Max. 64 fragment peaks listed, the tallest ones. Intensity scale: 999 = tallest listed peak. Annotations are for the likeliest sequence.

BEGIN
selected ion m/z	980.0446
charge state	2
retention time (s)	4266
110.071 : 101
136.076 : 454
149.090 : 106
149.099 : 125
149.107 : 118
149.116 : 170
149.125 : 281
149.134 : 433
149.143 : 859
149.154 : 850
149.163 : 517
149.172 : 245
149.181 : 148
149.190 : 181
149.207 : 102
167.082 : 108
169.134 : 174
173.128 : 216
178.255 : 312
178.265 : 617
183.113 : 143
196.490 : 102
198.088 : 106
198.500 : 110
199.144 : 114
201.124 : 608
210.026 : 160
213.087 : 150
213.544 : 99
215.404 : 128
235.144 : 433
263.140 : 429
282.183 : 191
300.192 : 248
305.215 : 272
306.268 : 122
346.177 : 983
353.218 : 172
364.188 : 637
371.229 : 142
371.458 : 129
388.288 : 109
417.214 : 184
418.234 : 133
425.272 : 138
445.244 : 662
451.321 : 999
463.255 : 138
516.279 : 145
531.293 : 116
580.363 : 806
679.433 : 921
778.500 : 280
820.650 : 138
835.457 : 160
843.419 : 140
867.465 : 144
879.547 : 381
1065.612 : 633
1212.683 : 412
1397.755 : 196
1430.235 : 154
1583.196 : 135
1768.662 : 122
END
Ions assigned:
| m/z | ion |
|---|---|
| 136.076 | Y immonium |
| 173.128 | internal VT-CO |
| 183.113 | internal VT-H2O |
| 199.144 | internal VV |
| 201.124 | internal VT |
| 235.144 | a2 |
| 263.140 | b2 |
| 282.183 | internal VTV-H2O |
| 300.192 | internal VTV |
| 305.215 | whole tag |
| 346.177 | b3-H2O |
| 364.188 | b3 |
| 371.229 | internal TVVA |
| 445.244 | b4-H2O |
| 451.321 | y1 |
| 463.255 | b4 |
| 580.363 | y2 |
| 679.433 | y3 |
| 778.500 | y4 |
| 879.547 | y5 |
| 1065.612 | y7 |
| 1212.683 | y8 |
| 1397.755 | y10 |
Peptide: YVTVVANFGETVVEK(tmtpro)
Conf.: high
Elemental formula: C84[13C]7H144N18[15N]2O27; Monoisotopic mass: 1958.0685 Da; Explained intensity: 55%; Bond coverage: 11 of 14; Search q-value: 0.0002; Protein match: Complement C3 (C3, P01027); Position in protein: 106-120; Organism: Mus musculus; Order not shown by the fragments: Y1-V2, A6-N7, G9-E10

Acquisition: The sample was sourced from Mus musculus. Conditions of this sample: material: heart. Proteins were subjected to digestion with trypsin. The peptide ions were fragmented by HCD; the mass spectrometer was Orbitrap Fusion Lumos.